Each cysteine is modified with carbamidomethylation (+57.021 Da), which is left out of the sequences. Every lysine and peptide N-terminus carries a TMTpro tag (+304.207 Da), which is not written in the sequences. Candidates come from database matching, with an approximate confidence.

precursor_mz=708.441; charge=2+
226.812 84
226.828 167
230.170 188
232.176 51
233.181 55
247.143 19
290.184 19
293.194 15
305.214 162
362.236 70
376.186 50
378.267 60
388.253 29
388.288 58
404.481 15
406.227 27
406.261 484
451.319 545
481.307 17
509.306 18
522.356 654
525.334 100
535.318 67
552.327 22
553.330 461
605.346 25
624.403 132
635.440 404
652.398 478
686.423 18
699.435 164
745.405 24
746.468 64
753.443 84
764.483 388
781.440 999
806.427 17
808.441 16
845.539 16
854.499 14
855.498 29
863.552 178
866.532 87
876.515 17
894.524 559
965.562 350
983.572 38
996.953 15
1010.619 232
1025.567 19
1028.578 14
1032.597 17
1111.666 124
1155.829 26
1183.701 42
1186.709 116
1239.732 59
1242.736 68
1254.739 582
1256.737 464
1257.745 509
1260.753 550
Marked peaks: 451.319 is y1 | 522.356 is y2 | 635.440 is y3 | 764.483 is y4 | 863.552 is y5 | 1010.619 is y6 | 406.261 is b1 | 553.330 is b2 | 652.398 is b3 | 781.440 is b4 | 894.524 is b5 | 965.562 is b6 | 746.468 is y4-18 | 845.539 is y5-18 | 535.318 is b2-18 | 876.515 is b5-18 | 378.267 is a1 | 525.334 is a2 | 624.403 is a3 | 753.443 is a4 | 866.532 is a5 | 699.435 is precursor-18^2 | 247.143 is int. FV | 376.186 is int. FVE | 305.214 is cleaved tag
Peptide call: TFVEIAK
Reliability: 0.99
Chemical formula: C54[13C]14H112N10[15N]4O17; Cleavages seen: 6 of 6; Protein: Probable cytosol aminopeptidase (pepA, Q6MH10); Location: 491-497; Precursor neutral mass: 1414.867 Da; Residues the ladder does not order: none

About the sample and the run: The origin of the sample is Bdellovibrio bacteriovorus HD100. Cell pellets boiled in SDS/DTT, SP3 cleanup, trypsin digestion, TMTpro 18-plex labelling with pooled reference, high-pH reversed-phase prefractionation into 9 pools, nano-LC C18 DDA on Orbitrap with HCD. Experimental condition: strain: HD100 and K-12 MG1655; material: cell pellet; genotype: wild type; medium: Ca/HEPES buffer. The sample was digested using trypsin. Instrument of acquisition: Orbitrap Fusion Lumos.